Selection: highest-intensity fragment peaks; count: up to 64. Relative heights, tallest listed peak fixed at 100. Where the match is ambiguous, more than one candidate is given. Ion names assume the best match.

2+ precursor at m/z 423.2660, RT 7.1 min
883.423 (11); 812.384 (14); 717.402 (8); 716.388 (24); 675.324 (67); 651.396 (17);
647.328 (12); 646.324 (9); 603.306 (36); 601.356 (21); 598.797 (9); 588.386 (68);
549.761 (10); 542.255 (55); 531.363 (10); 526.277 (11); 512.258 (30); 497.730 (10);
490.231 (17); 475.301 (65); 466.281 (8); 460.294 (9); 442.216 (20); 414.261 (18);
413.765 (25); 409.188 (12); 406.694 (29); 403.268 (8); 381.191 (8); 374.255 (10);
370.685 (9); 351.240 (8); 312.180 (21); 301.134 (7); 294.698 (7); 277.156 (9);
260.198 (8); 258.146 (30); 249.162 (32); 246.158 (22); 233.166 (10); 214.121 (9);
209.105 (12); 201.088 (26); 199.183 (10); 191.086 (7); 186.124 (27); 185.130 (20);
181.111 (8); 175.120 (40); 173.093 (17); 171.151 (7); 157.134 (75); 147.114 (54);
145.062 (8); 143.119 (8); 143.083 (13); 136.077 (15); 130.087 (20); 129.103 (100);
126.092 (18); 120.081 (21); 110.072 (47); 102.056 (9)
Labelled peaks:
mz,ion
129.103,y1-H2O
130.087,y1-NH3
145.062,b2
147.114,y1
258.146,b3
294.698,y5++
351.240,y6++
374.255,y3
414.261,parent-H2O++
475.301,y4
588.386,y5
Assignment: SGLLTARK
P(correct): 98%
PTMs: none
Elemental formula: C36H68N12O11
Calculated monoisotopic mass: 844.5131 Da
Bond coverage: 5 of 7
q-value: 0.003
Measured neutral mass: 844.517 Da
Residues the ladder does not order: S1-G2, A6-R7
Probably co-isolated: ALAEAHYAEHR/3 at m/z 423.21, with y1 175.120, b2 185.130, y2 312.180, y4 512.258, y5 675.324, y6 812.384, y7 883.423

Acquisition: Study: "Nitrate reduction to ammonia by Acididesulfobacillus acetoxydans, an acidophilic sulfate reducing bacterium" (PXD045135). Sample: Acididesulfobacillus acetoxydans. Sample details: strain: DSM 29876; material: cells; medium: anoxic basal medium with glycerol and yeast extract; time: mid-exponential phase; treatment: nitrate as electron acceptor (20 mM nitrate). Protease: trypsin. Spectra were recorded on Orbitrap Exploris 480 using HCD fragmentation.